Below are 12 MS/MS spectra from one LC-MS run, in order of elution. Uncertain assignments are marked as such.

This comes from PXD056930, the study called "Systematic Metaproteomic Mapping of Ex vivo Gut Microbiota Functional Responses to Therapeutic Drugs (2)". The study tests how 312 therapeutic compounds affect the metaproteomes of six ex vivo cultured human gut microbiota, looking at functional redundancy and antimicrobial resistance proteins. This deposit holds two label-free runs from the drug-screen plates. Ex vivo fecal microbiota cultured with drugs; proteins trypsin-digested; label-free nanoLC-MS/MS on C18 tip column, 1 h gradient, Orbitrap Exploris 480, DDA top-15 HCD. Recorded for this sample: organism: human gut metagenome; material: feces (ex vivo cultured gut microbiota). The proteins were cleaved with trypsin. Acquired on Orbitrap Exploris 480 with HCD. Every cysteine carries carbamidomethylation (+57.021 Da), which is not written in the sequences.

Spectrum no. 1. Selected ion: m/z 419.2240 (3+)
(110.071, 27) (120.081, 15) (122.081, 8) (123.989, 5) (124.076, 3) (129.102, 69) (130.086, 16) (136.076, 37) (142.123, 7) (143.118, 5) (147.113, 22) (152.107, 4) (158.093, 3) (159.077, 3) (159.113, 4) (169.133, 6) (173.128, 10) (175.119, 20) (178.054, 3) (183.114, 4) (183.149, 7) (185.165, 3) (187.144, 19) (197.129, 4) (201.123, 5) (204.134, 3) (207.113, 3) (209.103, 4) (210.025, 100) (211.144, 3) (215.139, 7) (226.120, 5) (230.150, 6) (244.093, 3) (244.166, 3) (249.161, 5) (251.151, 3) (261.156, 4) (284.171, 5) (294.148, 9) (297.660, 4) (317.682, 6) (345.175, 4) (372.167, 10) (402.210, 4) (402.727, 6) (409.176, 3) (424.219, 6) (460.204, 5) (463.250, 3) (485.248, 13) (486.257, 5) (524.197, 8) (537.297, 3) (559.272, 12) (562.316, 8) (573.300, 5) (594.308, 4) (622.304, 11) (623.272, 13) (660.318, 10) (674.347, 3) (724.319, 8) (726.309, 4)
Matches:
  DNVRHPLYNK (99%)
Fragment annotation: 147.113 (y1 +K) | 261.156 (y2 +N) | 424.219 (y3 +Y) | 537.297 (y4 +L) | 317.682 (y5^2 +P) | 485.248 (b4) | 622.304 (b5 +H) | 129.102 (y1-18) | 130.086 (y1-17) | 594.308 (a5) | 110.071 (imm. H) | 136.076 (imm. Y)

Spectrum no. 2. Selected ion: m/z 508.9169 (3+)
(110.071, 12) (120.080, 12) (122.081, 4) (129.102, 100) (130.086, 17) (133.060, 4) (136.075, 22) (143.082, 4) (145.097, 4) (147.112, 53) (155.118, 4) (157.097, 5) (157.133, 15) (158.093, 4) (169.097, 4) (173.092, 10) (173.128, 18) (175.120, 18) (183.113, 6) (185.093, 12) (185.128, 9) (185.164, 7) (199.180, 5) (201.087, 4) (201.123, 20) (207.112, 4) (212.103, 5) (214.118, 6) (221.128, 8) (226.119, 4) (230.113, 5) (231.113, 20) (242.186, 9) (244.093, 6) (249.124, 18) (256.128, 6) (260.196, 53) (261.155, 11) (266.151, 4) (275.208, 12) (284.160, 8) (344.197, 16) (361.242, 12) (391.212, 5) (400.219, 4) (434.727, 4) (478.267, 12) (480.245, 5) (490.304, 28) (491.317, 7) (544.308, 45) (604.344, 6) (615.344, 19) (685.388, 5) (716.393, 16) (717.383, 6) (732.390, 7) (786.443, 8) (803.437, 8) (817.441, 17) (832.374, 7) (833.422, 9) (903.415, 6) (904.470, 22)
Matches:
  MDQTAETAAKPAYK (60%)
Fragment annotation: 147.112 (y1 +K) | 478.267 (y4 +PAY) | 129.102 (y1-18) | 130.086 (y1-17) | 136.075 (imm. Y)

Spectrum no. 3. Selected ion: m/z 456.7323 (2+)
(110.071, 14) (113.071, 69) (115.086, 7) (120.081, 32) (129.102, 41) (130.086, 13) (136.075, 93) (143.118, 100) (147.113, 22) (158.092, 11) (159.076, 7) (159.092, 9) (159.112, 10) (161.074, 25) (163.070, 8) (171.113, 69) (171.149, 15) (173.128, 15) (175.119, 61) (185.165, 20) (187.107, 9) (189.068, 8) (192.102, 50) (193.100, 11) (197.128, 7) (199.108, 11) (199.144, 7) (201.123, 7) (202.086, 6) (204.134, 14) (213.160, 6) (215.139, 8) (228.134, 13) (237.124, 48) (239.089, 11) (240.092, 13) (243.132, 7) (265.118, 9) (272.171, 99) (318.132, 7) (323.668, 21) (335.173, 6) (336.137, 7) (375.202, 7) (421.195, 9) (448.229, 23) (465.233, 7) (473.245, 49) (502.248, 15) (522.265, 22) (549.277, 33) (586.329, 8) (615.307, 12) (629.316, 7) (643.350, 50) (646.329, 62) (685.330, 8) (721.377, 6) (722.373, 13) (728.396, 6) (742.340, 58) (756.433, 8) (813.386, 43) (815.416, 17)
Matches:
  VAGYFAER (99%)
Fragment annotation: 175.119 (y1 +R) | 375.202 (y3 +AE) | 522.265 (y4 +F) | 685.330 (y5 +Y) | 813.386 (y7 +AG) | 171.113 (b2 +VA) | 228.134 (b3 +G) | 158.092 (y1-17) | 143.118 (a2) | 120.081 (imm. F) | 136.075 (imm. Y)

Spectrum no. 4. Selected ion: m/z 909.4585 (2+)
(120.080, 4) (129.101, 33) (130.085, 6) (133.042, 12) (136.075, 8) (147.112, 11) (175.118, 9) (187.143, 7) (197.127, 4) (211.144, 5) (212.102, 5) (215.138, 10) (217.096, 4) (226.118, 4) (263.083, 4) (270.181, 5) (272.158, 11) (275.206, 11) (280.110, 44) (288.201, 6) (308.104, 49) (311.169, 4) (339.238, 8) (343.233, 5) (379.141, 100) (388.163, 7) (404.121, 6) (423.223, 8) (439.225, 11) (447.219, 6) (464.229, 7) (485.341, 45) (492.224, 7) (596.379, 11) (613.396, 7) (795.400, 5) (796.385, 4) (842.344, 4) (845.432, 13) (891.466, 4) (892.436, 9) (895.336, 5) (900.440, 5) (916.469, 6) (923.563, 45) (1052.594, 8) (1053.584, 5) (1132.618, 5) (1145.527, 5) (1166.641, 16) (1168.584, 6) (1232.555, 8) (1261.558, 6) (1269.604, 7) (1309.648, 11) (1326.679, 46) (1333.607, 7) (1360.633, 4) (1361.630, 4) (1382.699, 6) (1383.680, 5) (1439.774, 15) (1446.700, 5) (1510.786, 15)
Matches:
  CFAICNEPNVQPLKK (99%)
Fragment annotation: 147.112 (y1 +K) | 275.206 (y2 +K) | 485.341 (y4 +PL) | 613.396 (y5 +Q) | 923.563 (y8 +PNV) | 1052.594 (y9 +E) | 1166.641 (y10 +N) | 1326.679 (y11 +C) | 1439.774 (y12 +I) | 1510.786 (y13 +A) | 308.104 (b2 +CF) | 379.141 (b3 +A) | 492.224 (b4 +I) | 895.336 (b7 +CNE) | 129.101 (y1-18) | 130.085 (y1-17) | 596.379 (y5-17) | 1309.648 (y11-17) | 133.042 (a1) | 280.110 (a2) | 464.229 (a4) | 900.440 (parent-18^2) | 211.144 (internal-PL) | 212.102 (internal-PN) | 226.118 (internal-QP) | 311.169 (internal-PNV) | 339.238 (internal-PLK) | 388.163 (internal-ICN) | 404.121 (internal-CNE) | 439.225 (internal-PNVQ) | 120.080 (imm. F)

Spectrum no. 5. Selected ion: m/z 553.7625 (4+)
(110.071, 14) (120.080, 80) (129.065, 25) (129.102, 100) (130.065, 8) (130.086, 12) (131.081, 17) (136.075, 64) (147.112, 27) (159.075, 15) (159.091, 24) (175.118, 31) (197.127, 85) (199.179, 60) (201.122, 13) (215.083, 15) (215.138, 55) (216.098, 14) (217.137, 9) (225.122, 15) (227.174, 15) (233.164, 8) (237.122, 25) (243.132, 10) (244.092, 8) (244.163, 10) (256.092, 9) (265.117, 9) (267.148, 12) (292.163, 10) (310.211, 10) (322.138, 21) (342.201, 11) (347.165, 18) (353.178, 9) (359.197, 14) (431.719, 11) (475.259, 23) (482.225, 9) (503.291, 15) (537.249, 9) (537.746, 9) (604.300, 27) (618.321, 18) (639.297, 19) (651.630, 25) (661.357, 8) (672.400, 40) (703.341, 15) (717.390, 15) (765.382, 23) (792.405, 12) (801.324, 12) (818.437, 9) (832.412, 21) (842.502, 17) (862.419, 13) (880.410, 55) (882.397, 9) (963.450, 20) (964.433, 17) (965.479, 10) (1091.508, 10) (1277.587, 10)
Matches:
  EIQDSAYKWQMDIEKGDR (99%)
Fragment annotation: 175.118 (y1 +R) | 347.165 (y3 +GD) | 475.259 (y4 +K) | 159.091 (y4^3) | 604.300 (y5 +E) | 717.390 (y6 +I) | 359.197 (y6^2) | 832.412 (y7 +D) | 963.450 (y8 +M) | 482.225 (y8^2) | 1091.508 (y9 +Q) | 1277.587 (y10 +W) | 639.297 (y10^2) | 703.341 (y11^2 +K) | 243.132 (b2 +EI) | 537.249 (y9-18^2) | 537.746 (y9-17^2) | 225.122 (b2-18) | 353.178 (b3-18) | 215.138 (a2) | 322.138 (internal-SAY) | 136.075 (imm. Y)

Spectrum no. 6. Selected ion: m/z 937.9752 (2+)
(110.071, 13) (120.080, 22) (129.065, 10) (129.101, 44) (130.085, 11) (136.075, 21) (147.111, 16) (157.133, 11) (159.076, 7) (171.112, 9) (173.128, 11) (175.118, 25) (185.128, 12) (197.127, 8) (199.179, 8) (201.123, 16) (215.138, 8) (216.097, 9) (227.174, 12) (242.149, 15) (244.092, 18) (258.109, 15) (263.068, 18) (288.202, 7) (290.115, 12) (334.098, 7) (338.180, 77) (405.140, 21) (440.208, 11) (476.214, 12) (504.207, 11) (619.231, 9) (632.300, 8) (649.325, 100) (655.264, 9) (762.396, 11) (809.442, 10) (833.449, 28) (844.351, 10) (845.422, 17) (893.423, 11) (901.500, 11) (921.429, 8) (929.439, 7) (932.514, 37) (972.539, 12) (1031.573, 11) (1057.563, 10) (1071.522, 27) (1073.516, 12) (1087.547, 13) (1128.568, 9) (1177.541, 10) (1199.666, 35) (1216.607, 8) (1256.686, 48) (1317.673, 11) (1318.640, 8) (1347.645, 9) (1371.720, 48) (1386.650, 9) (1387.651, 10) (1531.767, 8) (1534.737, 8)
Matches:
  AAM(+15.99)DVDGPAVVAIPVDYR (90%)
Fragment annotation: 175.118 (y1 +R) | 338.180 (y2 +Y) | 649.325 (y5 +PVD) | 833.449 (y7 +AI) | 932.514 (y8 +V) | 1031.573 (y9 +V) | 1199.666 (y11 +PA) | 1256.686 (y12 +G) | 1371.720 (y13 +D) | 290.115 (b3 +AAM(+15.99)) | 405.140 (b4 +D) | 504.207 (b5 +V) | 619.231 (b6 +D) | 844.351 (b9 +GPA) | 632.300 (y5-17) | 440.208 (b5-64) | 476.214 (a5) | 929.439 (parent-17^2) | 157.133 (internal-AI-28) | 171.112 (internal-AV) | 185.128 (internal-AI) | 197.127 (internal-PV) | 263.068 (internal-M(+15.99)D) | 136.075 (imm. Y)

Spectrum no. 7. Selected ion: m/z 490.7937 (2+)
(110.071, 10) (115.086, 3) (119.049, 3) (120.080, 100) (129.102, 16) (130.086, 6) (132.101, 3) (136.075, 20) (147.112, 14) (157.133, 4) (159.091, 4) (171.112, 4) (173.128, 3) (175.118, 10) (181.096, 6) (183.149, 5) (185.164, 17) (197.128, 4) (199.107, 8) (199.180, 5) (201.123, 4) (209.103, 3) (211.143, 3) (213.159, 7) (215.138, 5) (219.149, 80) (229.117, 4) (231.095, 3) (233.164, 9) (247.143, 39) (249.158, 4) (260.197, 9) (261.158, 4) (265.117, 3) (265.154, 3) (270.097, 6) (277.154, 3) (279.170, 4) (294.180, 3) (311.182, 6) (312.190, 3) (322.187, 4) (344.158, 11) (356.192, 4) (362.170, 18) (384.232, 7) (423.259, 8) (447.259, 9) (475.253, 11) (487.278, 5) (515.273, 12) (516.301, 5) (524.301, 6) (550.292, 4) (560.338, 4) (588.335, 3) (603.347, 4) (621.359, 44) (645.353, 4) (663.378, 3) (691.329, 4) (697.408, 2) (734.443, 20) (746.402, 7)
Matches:
  FVIPTYLK (99%)
Fragment annotation: 147.112 (y1 +K) | 260.197 (y2 +L) | 423.259 (y3 +Y) | 524.301 (y4 +T) | 621.359 (y5 +P) | 311.182 (y5^2) | 734.443 (y6 +I) | 247.143 (b2 +FV) | 129.102 (y1-18) | 130.086 (y1-17) | 603.347 (y5-18) | 219.149 (a2) | 171.112 (internal-PT-28) | 181.096 (internal-PT-18) | 183.149 (internal-IP-28) | 185.164 (internal-VI-28) | 199.107 (internal-PT) | 211.143 (internal-IP) | 213.159 (internal-VI) | 249.158 (internal-YL-28) | 265.117 (internal-TY) | 277.154 (internal-YL) | 294.180 (internal-IPT-18) | 312.190 (internal-IPT) | 344.158 (internal-PTY-18) | 362.170 (internal-PTY) | 475.253 (internal-IPTY) | 120.080 (imm. F) | 136.075 (imm. Y)

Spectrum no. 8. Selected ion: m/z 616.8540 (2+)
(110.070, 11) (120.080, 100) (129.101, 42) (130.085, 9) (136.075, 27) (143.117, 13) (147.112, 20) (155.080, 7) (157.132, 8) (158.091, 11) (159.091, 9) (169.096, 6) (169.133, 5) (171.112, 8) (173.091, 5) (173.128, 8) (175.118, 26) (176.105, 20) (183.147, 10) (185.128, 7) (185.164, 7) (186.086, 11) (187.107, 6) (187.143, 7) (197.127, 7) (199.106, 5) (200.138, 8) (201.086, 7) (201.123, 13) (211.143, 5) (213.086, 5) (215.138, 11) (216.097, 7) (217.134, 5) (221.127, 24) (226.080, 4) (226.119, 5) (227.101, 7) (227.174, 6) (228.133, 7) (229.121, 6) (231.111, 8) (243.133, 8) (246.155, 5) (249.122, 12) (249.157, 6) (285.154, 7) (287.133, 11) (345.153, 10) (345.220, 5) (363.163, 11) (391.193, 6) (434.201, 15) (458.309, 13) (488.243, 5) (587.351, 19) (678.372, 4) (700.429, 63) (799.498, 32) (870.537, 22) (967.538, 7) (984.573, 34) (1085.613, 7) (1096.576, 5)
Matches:
  FTNAVLELVAR (99%)
Fragment annotation: 175.118 (y1 +R) | 246.155 (y2 +A) | 345.220 (y3 +V) | 458.309 (y4 +L) | 587.351 (y5 +E) | 700.429 (y6 +L) | 799.498 (y7 +V) | 870.537 (y8 +A) | 984.573 (y9 +N) | 1085.613 (y10 +T) | 249.122 (b2 +FT) | 363.163 (b3 +N) | 434.201 (b4 +A) | 158.091 (y1-17) | 967.538 (y9-17) | 231.111 (b2-18) | 345.153 (b3-18) | 221.127 (a2) | 143.117 (internal-AV-28) | 171.112 (internal-AV) | 186.086 (internal-NA) | 215.138 (internal-LE-28) | 216.097 (internal-TN) | 243.133 (internal-LE) | 285.154 (internal-NAV) | 287.133 (internal-TNA) | 120.080 (imm. F)

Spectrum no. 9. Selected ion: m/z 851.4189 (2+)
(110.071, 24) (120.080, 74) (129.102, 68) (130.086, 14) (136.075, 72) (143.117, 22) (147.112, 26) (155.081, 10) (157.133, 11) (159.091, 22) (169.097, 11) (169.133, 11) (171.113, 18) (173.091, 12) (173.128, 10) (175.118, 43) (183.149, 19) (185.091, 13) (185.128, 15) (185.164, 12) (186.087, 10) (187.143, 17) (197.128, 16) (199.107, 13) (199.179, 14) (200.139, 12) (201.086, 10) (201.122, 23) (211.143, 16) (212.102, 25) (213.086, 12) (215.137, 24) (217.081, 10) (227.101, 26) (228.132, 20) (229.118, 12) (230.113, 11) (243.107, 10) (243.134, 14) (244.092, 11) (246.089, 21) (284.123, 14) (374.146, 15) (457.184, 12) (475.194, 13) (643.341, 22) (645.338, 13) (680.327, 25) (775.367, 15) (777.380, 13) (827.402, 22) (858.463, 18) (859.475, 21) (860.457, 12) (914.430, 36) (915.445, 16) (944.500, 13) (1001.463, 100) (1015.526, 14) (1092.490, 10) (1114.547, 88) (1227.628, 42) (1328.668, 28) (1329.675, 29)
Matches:
  MNQTLLSSFGTAFER (99%)
Fragment annotation: 175.118 (y1 +R) | 680.327 (y6) | 827.402 (y7 +F) | 914.430 (y8 +S) | 1001.463 (y9 +S) | 1114.547 (y10 +L) | 1227.628 (y11 +L) | 1328.668 (y12 +T) | 246.089 (b2 +MN) | 374.146 (b3 +Q) | 475.194 (b4 +T) | 777.380 (y14-17^2) | 457.184 (b4-18) | 212.102 (internal-GTA-18) | 230.113 (internal-GTA) | 120.080 (imm. F) | 1329.675 (y12 isotope)

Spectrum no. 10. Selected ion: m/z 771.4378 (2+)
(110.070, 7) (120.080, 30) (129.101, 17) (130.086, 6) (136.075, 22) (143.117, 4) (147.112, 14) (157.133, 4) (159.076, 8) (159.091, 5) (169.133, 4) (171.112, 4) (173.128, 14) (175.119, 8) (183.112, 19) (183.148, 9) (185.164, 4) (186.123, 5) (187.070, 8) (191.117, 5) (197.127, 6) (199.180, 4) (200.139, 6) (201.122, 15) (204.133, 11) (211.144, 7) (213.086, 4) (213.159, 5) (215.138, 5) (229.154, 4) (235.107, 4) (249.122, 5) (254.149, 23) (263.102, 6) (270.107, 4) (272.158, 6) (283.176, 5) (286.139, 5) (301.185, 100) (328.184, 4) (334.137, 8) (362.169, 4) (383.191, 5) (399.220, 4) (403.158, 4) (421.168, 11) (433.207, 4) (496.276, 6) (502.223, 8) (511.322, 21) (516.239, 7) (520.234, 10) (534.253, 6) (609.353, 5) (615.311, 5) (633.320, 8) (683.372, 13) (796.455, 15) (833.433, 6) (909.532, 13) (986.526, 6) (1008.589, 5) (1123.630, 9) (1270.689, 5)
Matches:
  ISAFDVILGDPIPGK (90%)
Fragment annotation: 147.112 (y1 +K) | 204.133 (y2 +G) | 301.185 (y3 +P) | 511.322 (y5 +PI) | 683.372 (y7 +GD) | 796.455 (y8 +L) | 909.532 (y9 +I) | 1008.589 (y10 +V) | 1123.630 (y11 +D) | 1270.689 (y12 +F) | 201.122 (b2 +IS) | 272.158 (b3 +A) | 534.253 (b5 +FD) | 633.320 (b6 +V) | 129.101 (y1-18) | 130.086 (y1-17) | 186.123 (y2-18) | 283.176 (y3-18) | 183.112 (b2-18) | 254.149 (b3-18) | 516.239 (b5-18) | 615.311 (b6-18) | 173.128 (a2) | 143.117 (internal-LG-28) | 159.076 (internal-SA) | 171.112 (internal-LG) | 183.148 (internal-PI-28) | 185.164 (internal-VI-28) | 211.144 (internal-PI) | 213.086 (internal-DP) | 213.159 (internal-VI) | 235.107 (internal-FD-28) | 263.102 (internal-FD) | 270.107 (internal-GDP) | 286.139 (internal-LGD) | 328.184 (internal-DVI) | 334.137 (internal-AFD) | 362.169 (internal-FDV) | 383.191 (internal-LGDP) | 399.220 (internal-ILGD) | 421.168 (internal-SAFD) | 433.207 (internal-AFDV) | 120.080 (imm. F)

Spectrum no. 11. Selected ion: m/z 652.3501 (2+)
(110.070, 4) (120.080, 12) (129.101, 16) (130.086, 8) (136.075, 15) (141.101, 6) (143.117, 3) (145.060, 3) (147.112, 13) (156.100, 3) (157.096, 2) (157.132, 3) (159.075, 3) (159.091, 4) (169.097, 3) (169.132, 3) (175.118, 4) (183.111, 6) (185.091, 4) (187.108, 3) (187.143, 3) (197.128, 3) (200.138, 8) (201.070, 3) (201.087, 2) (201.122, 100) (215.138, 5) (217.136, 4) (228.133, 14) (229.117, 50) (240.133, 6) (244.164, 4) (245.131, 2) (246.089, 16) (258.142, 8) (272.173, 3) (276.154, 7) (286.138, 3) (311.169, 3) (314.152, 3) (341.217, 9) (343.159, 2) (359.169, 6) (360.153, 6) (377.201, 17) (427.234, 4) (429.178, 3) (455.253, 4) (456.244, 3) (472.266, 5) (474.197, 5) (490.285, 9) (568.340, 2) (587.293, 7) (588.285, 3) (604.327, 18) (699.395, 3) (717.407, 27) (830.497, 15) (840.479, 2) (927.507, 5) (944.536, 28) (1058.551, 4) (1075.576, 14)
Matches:
  DLMNLLNLTEK (99%)
Fragment annotation: 147.112 (y1 +K) | 276.154 (y2 +E) | 377.201 (y3 +T) | 490.285 (y4 +L) | 604.327 (y5 +N) | 717.407 (y6 +L) | 830.497 (y7 +L) | 944.536 (y8 +N) | 1075.576 (y9 +M) | 229.117 (b2 +DL) | 360.153 (b3 +M) | 474.197 (b4 +N) | 129.101 (y1-18) | 130.086 (y1-17) | 258.142 (y2-18) | 699.395 (y6-18) | 1058.551 (y9-17) | 201.122 (a2) | 187.143 (internal-LT-28) | 197.128 (internal-LT-18) | 200.138 (internal-NL-28) | 215.138 (internal-LT) | 217.136 (internal-LM-28) | 228.133 (internal-NL) | 245.131 (internal-LM) | 246.089 (internal-MN) | 341.217 (internal-NLL)

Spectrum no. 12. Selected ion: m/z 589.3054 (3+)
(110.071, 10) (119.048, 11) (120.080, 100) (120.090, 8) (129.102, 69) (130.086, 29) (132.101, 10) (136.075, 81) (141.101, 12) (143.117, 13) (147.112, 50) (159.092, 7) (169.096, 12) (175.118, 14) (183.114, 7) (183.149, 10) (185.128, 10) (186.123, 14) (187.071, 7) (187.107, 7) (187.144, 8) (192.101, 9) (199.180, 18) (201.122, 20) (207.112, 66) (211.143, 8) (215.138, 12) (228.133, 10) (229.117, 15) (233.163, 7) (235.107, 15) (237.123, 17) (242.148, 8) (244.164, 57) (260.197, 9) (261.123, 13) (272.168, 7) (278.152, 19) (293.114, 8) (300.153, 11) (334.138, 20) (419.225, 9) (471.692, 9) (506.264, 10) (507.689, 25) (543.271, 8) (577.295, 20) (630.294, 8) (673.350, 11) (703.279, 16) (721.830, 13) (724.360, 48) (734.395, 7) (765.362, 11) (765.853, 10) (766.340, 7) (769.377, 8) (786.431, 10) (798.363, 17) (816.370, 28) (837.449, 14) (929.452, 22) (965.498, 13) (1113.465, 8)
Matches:
  EGIKDSADLLFADIMK (99%)
Fragment annotation: 147.112 (y1 +K) | 278.152 (y2 +M) | 506.264 (y4 +DI) | 577.295 (y5 +A) | 724.360 (y6 +F) | 837.449 (y7 +L) | 419.225 (y7^2) | 187.071 (b2 +EG) | 300.153 (b3 +I) | 543.271 (b5 +KD) | 630.294 (b6 +S) | 816.370 (b8 +AD) | 929.452 (b9 +L) | 129.102 (y1-18) | 130.086 (y1-17) | 261.123 (y2-17) | 798.363 (b8-18) | 334.138 (internal-FAD) | 120.080 (imm. F)